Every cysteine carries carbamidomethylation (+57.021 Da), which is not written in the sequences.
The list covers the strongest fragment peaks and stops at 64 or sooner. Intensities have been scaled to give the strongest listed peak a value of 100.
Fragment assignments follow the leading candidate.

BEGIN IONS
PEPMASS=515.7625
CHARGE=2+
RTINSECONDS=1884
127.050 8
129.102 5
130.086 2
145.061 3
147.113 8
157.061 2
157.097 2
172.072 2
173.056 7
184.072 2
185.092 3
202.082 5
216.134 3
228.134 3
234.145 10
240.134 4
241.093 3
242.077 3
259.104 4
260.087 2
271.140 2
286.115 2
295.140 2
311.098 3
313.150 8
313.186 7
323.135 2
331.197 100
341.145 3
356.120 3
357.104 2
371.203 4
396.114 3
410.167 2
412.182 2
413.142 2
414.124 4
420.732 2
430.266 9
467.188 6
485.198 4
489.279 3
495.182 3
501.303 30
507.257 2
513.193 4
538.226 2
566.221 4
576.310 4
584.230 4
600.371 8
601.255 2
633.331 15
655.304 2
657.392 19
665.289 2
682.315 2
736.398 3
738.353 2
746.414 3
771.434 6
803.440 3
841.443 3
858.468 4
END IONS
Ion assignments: 147.11 = y1, 234.15 = y2, 331.20 = y3, 430.27 = y4, 501.30 = y5, 600.37 = y6, 657.39 = y7, 771.43 = y8, 858.47 = y9, 173.06 = b2, 260.09 = b3, 601.26 = b7, 129.10 = y1-H2O, 130.09 = y1-NH3, 216.13 = y2-H2O, 313.19 = y3-H2O, 841.44 = y9-NH3, 420.73 = y9-H2O^2+, 242.08 = b3-H2O, 356.12 = b4-H2O, 357.10 = b4-NH3, 413.14 = b5-H2O, 414.12 = b5-NH3, 513.19 = b6-NH3, 584.23 = b7-NH3, 682.32 = b8-H2O, 145.06 = a2, 157.10 = internal GV, 172.07 = internal NG, 184.07 = internal SN-H2O, 185.09 = internal PS, 202.08 = internal SN, 228.13 = internal GVA, 241.09 = internal SNG-H2O, 259.10 = internal SNG, 271.14 = internal NGV
Rank 1: GDSNGVAVPSK
Match probability: 99%
Modifications: none | Molecular formula: C42H71N13O17 | Calculated monoisotopic mass: 1029.5091 Da | Precursor mass error: +1.3 ppm | Share of listed intensity explained: 74% | Backbone bonds with an ion: 9 of 10 | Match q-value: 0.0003 | Protein's organism: Candida albicans | Measured neutral mass: 1029.510 Da | Residues whose order the peaks leave open: G1-D2

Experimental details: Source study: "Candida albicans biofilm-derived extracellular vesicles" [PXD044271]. The sample was taken from Candida albicans. Biofilm EVs (20 µg protein) lysed in SDS with sonication, TCA precipitated, SP3 bead cleanup, DTT/IAA, Trypsin/Lys-C digestion; nanoLC (PepMap C18) coupled to Q Exactive, data-dependent MS/MS, Mascot search against Swiss-Prot Fungi. The sample: strain: SC5314; material: biofilm-derived extracellular vesicles; medium: RPMI 1640 with HEPES; time: 48 h biofilm growth. Proteins were cut into peptides with trypsin. Spectra from Q Exactive HF.